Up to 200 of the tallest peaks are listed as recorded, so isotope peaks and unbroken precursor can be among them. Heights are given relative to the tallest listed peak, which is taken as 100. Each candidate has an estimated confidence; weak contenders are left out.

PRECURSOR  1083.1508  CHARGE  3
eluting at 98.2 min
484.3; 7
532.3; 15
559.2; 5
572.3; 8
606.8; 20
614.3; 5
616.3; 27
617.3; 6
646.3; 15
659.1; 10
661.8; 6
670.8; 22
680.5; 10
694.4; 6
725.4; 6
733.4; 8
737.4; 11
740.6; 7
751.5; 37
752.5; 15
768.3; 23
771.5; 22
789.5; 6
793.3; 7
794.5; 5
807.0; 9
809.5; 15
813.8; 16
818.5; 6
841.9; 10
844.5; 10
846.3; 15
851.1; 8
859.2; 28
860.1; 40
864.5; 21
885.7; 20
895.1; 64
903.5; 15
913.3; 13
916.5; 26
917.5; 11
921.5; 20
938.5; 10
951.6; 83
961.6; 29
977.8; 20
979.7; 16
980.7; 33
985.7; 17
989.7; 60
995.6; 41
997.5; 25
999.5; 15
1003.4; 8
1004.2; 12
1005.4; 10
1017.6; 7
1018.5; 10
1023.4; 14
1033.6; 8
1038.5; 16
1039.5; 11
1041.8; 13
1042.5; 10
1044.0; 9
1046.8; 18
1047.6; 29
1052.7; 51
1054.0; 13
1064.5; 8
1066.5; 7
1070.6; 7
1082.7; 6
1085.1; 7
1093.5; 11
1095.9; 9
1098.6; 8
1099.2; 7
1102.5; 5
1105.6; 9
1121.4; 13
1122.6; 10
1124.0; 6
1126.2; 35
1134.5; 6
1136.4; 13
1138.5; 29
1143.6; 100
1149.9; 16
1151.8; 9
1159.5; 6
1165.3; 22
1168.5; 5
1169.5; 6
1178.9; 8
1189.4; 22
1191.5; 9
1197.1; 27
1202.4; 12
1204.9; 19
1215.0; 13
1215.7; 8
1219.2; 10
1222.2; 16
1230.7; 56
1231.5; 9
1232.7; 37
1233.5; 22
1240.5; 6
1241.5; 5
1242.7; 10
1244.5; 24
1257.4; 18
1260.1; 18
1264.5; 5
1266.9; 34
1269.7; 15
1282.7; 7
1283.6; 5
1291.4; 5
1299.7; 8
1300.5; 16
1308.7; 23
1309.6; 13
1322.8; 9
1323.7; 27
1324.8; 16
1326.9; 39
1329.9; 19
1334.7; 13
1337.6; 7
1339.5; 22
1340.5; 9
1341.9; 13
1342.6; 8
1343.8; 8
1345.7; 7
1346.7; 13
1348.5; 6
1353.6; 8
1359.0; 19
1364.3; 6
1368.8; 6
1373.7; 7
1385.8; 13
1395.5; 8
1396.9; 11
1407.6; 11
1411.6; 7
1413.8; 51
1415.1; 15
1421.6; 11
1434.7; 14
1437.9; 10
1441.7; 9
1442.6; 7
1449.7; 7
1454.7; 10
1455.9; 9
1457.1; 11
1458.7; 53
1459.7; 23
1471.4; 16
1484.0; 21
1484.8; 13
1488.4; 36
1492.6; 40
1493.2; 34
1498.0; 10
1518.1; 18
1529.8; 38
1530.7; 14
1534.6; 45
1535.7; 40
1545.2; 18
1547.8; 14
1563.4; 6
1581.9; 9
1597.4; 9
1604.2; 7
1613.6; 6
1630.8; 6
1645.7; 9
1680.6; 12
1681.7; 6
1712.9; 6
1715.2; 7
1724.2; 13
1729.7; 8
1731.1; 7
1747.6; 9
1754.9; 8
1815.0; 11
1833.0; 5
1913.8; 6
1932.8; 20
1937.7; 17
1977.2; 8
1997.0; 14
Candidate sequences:
  VYPGEQYTYMLLATEEQSPGEGDGN(-nh3)C(cam)VTR, 35%
Ions assigned: 1458.7 b12+, 1052.7 b18++, 860.1 y16++, 1529.8 b13+, 1232.7 b10+, 1488.4 y14+, 1493.2 y27++, 1047.6 y10+, 1459.7 b12+ iso1, 1308.7 b24++, 1233.5 b10+ iso1, 921.5 b8-NH3+, 809.5 y15++ or a7+, 1530.7 b13+ iso1, 938.5 b8+, 1441.7 b12-NH3+, 1442.6 b12-NH3+ iso1, 1345.7 b11+, 1630.8 b14+, 614.3 y5-H2O+

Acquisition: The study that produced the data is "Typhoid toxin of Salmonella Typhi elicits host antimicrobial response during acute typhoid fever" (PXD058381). Species: Homo sapiens. The sample: material: blood plasma, immunodepleted of 14 abundant proteins. The sample was digested using trypsin. Spectra were recorded on LTQ Orbitrap Elite using CID fragmentation. MS2 resolution: low (0.5 m/z tolerance).